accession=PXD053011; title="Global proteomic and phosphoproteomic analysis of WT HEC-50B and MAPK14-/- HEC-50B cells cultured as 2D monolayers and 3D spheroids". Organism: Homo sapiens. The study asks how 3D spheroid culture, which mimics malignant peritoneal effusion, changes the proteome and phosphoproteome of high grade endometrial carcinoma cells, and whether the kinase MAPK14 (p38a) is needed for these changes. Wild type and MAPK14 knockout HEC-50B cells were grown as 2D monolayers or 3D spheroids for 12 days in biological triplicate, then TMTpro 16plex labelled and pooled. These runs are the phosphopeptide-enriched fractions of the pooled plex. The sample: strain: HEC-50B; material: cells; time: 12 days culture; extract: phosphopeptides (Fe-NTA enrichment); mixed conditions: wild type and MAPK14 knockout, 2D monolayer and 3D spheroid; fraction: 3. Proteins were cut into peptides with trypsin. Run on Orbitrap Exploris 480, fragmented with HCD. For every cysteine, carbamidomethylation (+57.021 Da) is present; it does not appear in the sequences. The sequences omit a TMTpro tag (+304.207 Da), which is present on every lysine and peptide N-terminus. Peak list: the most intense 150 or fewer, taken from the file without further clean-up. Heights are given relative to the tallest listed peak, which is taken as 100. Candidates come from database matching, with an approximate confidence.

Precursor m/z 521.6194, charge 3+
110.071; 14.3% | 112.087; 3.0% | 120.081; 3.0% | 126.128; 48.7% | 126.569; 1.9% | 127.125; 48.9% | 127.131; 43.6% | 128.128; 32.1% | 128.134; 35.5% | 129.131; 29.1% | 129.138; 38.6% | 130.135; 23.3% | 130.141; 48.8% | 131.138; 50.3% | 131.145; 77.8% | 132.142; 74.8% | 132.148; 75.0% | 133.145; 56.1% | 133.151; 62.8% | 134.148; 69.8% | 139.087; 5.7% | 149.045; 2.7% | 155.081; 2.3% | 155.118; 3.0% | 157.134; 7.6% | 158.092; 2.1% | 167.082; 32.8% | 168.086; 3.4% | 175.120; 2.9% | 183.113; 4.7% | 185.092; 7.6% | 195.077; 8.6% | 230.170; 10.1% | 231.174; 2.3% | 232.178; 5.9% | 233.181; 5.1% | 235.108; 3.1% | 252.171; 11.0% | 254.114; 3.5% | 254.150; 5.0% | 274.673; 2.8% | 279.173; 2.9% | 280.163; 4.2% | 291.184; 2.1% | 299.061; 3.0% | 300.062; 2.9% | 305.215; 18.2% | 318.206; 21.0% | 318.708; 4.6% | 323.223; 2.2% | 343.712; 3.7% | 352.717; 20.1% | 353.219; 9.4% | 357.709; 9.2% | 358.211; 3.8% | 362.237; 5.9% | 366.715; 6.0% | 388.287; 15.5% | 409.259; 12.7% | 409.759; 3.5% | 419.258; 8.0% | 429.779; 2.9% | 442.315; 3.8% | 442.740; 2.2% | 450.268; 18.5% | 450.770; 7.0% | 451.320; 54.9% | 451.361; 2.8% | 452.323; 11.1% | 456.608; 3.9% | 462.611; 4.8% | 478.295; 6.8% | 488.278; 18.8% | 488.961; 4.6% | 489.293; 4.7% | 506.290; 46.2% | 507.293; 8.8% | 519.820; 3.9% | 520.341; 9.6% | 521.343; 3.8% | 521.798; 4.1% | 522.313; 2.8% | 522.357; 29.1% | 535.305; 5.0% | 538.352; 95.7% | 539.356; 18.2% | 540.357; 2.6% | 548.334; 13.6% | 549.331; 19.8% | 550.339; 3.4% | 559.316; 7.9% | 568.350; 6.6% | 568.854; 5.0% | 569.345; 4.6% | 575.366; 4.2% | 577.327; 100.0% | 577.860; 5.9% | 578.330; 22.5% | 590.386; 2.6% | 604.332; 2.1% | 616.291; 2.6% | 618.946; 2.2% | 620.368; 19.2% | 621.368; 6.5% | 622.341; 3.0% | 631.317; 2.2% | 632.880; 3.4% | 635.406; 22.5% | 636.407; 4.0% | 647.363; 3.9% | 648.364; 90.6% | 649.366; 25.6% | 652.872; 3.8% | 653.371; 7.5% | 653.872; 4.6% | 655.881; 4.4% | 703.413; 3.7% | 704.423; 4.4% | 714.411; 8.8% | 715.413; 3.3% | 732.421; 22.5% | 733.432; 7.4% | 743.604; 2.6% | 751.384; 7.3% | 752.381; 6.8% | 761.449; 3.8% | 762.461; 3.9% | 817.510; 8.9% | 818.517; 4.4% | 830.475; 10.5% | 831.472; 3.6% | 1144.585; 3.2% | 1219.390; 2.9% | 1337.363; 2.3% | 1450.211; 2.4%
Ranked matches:
* GGSAALS[Phospho]PSK 0.99
Modified residues: phosphorylation on S7; Monoisotopic mass: 1561.8362 Da; Matched intensity: 80%; Backbone bonds with an ion: 9 of 9; Protein: Histone H1.10 (H1-10, Q92522); Position in protein: 25-34; Protein's organism: Homo sapiens; Observed mass: 1561.836 Da; Stretches of unproven order: none
Peak identities: 126.13: tag reporter, 127.13: tag reporter, 127.13: tag reporter, 128.13: tag reporter, 128.13: tag reporter, 129.13: tag reporter, 129.14: tag reporter, 130.14: tag reporter, 130.14: tag reporter, 131.14: tag reporter, 131.15: tag reporter, 132.14: tag reporter, 132.15: tag reporter, 133.15: tag reporter, 133.15: tag reporter, 134.15: tag reporter, 167.08: int. PS-H2O, 168.09: int. PS-H2O isotope, 185.09: int. PS, 305.22: tag ion, 318.21: y3^2, 318.71: y3^2 isotope, 352.72: y4-H3PO4^2, 353.22: y4-H3PO4^2 isotope, 362.24: b1, 409.26: y5-H3PO4^2, 409.76: y5-H3PO4^2 isotope, 419.26: b2, 451.32: y1, 452.32: y1 isotope, 478.30: a3, 488.28: b3-H2O, 488.96: p-H3PO4^3, 489.29: p-H3PO4^3 isotope, 506.29: b3, 507.29: b3 isotope, 520.34: y2-H2O, 521.34: y2-H2O isotope, 538.35: y2, 539.36: y2 isotope, 540.36: y2 2nd isotope, 549.33: a4, 550.34: a4 isotope, 559.32: b4-H2O, 577.33: b4, 578.33: b4 isotope, 620.37: a5, 621.37: a5 isotope, 635.41: y3, 636.41: y3 isotope, 648.36: b5, 649.37: b5 isotope, 704.42: y4-H3PO4, 761.45: b6, 817.51: y5-H3PO4, 818.52: y5-H3PO4 isotope, 830.48: b7-H3PO4, 831.47: b7-H3PO4 isotope, 1144.59: y8